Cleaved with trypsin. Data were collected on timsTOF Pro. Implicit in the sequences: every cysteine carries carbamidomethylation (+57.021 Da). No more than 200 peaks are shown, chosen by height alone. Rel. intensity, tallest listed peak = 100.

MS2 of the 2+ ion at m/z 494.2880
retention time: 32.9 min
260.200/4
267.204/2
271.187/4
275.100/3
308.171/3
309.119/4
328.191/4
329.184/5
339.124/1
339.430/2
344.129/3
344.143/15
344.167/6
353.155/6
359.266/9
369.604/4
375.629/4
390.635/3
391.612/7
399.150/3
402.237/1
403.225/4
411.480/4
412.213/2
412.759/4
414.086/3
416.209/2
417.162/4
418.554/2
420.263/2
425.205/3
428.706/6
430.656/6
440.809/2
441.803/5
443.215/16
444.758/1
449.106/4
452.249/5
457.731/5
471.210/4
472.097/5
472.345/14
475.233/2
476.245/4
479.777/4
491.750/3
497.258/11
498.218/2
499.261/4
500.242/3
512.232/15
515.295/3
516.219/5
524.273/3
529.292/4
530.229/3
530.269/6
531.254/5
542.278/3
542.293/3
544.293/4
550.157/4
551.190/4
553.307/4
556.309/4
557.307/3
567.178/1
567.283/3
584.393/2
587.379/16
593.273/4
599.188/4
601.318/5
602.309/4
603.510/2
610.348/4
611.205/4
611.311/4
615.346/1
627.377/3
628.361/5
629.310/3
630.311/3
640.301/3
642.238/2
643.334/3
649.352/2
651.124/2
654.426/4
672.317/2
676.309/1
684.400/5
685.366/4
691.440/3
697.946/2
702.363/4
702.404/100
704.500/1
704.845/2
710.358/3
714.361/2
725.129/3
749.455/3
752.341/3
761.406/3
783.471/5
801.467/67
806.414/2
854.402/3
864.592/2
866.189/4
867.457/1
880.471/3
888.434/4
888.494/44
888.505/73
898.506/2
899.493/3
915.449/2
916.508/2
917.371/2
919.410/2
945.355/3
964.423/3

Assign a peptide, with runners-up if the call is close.
VSVN[Deamidated]DIVIK (0.99)

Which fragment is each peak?
260.200 (y2); 344.143 (internal N[Deamidated]DI); 359.266 (y3); 417.162 (internal SVN[Deamidated]D); 443.215 (internal VN[Deamidated]DI); 444.758 (y8²⁺); 472.345 (y4); 498.218 (b5-H2O); 587.379 (y5); 601.318 (a6); 611.311 (b6-H2O); 629.310 (b6); 630.311 (b6 M+1); 684.400 (y6-H2O); 685.366 (y6-NH3); 702.404 (y6); 710.358 (b7-H2O); 783.471 (y7-H2O); 801.467 (y7); 888.505 (y8)

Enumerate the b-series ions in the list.
b6.

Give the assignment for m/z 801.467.
The ion y7 accounts for m/z 801.467: the last 7 residues (VNDIVIK), charge 1+.

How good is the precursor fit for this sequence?
Calculated m/z 494.2897 implies an error of -3.4 ppm.

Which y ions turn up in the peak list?
y2, y3, y4, y5, y6, y7 and y8.